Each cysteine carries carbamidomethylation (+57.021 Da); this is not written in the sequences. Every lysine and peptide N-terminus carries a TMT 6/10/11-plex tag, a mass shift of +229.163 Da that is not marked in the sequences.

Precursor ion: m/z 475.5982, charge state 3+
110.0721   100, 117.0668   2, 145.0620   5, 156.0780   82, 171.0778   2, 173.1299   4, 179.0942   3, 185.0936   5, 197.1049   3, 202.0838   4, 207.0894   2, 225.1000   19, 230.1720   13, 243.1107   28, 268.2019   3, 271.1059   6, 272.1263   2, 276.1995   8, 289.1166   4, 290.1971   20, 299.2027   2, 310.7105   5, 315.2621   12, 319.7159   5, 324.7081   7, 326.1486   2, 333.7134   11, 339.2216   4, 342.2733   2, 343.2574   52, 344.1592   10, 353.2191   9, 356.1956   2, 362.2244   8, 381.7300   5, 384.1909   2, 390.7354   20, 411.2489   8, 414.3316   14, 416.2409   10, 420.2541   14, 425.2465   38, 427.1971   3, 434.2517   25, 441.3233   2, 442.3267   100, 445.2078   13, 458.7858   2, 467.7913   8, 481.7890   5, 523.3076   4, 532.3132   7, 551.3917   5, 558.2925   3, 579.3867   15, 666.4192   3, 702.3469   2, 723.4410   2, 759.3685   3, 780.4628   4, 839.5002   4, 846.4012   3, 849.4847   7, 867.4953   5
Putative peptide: LVHSGGSITTSH - 0.99
Formula: C58[13C]4H102N17[15N]O20
Backbone bonds with an ion: 11 of 11
From protein: Aspartyl/glutamyl-tRNA(Asn/Gln) amidotransferase subunit B (gatB, B8FXM2)
Residues: 131-142
Organism: Desulfitobacterium hafniense
Specificity: one end was not made by the enzyme
Fragment assignments:
156.0780  y(1)
243.1107  y(2)
344.1592  y(3)
445.2078  y(4)
558.2925  y(5)
702.3469  y(7)
759.3685  y(8)
846.4012  y(9)
343.2574  b(1)
442.3267  b(2)
579.3867  b(3)
290.1971  b(3)++
666.4192  b(4)
333.7134  b(4)++
723.4410  b(5)
362.2244  b(5)++
780.4628  b(6)
390.7354  b(6)++
867.4953  b(7)
434.2517  b(7)++
225.1000  y(2)-H2O
326.1486  y(3)-H2O
427.1971  y(4)-H2O
324.7081  b(4)-H2O++
353.2191  b(5)-H2O++
381.7300  b(6)-H2O++
849.4847  b(7)-H2O
425.2465  b(7)-H2O++
481.7890  b(8)-H2O++
532.3132  b(9)-H2O++
315.2621  a(1)
414.3316  a(2)
551.3917  a(3)
839.5002  a(7)
117.0668  internal SG-CO
145.0620  internal SG
202.0838  internal SGG
289.1166  internal SGGS
110.0721  immonium H
230.1720  whole tag

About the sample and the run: Sample origin: Desulfitobacterium hafniense DCB-2. Recorded for this sample: strain: DCB-2; material: cells; extract: OFF-Gel peptide fraction; fraction: 10. Digestion of the proteins employed trypsin. The instrument in this experiment was Orbitrap Fusion Lumos; ions were fragmented by HCD.